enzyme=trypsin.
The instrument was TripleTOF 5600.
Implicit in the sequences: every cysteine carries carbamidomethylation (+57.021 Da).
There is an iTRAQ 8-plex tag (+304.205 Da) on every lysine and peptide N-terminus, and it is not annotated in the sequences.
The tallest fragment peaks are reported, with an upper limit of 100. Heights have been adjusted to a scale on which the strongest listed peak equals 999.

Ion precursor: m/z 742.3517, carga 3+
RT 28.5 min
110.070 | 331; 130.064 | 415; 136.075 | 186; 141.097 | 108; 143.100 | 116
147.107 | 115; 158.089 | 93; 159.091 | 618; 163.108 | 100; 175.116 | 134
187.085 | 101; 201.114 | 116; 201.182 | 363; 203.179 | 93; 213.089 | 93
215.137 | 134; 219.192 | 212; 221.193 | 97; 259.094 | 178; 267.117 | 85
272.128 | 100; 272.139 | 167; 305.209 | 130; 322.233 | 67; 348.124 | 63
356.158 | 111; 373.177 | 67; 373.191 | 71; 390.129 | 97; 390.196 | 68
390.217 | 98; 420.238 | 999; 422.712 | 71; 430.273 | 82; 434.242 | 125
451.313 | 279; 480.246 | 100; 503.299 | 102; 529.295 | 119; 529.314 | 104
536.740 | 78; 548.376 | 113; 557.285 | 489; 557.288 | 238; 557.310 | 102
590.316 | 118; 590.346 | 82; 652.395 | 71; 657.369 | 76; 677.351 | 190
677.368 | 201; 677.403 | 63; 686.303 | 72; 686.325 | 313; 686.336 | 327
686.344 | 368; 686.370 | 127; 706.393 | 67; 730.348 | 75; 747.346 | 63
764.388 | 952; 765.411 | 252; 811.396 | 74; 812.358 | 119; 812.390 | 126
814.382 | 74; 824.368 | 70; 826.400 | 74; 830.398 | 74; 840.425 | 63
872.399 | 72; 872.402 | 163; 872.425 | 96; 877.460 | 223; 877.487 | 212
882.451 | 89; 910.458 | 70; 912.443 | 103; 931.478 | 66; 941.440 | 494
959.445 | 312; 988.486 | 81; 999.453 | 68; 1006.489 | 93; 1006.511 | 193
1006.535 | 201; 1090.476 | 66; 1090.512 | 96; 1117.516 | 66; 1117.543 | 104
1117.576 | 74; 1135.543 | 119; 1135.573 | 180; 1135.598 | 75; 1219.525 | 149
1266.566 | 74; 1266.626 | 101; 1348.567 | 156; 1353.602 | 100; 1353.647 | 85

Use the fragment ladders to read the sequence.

The precursor is at m/z 742.3517, its charge is 3+, and its neutral mass is 2224.033 Da.

y-ion series, C-terminus onward, starting at 19.018 (water plus a proton):
y1 175.116: +156.098 = R
y3 390.217: +215.101 = a gap that may be N + T, or Q + S (this step gives no order)
y4 503.299: +113.082 = L/I
y5 590.316: +87.017 = S
y6 677.351: +87.035 = S
y7 764.388: +87.037 = S
y8 877.487: +113.099 = L/I
y9 1006.511: +129.024 = E
y10 1135.573: +129.062 = E
y12 1353.647: +218.074 = a gap that may be A + M(+15.99), or M + S (this step gives no order)
MH+ exceeds the last y ion by 871.39, corresponding to a gap (residues unknown)

The b series goes from the N-terminus, and its starting value is a proton (1.007):
b1 420.238: +419.231 = D with the terminal +304.21
b2 557.288: +137.050 = H
b3 686.344: +129.056 = E
b4 872.425: +186.081 = W
b5 959.445: +87.020 = S
b6 1090.476: +131.031 = M
b7 1219.525: +129.049 = E
b8 1348.567: +129.042 = E

The steps fix DHEWSMEELSSSL<gap 215.101>R, where a mass stands for residues that they leave open. L is written for L/I.

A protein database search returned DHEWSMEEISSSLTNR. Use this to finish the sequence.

TN weighs 215.091, for the gap of 215.101.
Whole peptide: calculated 2224.037 Da, measured 2224.033.

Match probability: 99%
Fragment annotation: 420.238 (b1); 764.388 (y7); 159.091 (imm. W); 941.440 (b5-H2O); 686.344 (b3); 110.070 (imm. H); 959.445 (b5); 557.288 (b2); 877.487 (y8); 1006.511 (y9); 677.351 (y6); 1135.573 (y10); 259.094 (int. EE); 272.139 (y2-NH3); 1348.567 (b8); 1219.525 (b7); 175.116 (y1); 215.137 (int. LT); 305.209 (tag ion); 529.295 (a2); 590.316 (y5); 1117.543 (y10-H2O); 503.299 (y4); 390.217 (y3); 390.129 (int. MEE); 872.425 (b4); 158.089 (y1-NH3); 1353.647 (y12); 988.486 (y9-H2O); 536.740 (b6-H2O²⁺); 373.177 (y3-NH3); 1090.476 (b6); 348.124 (int. SME)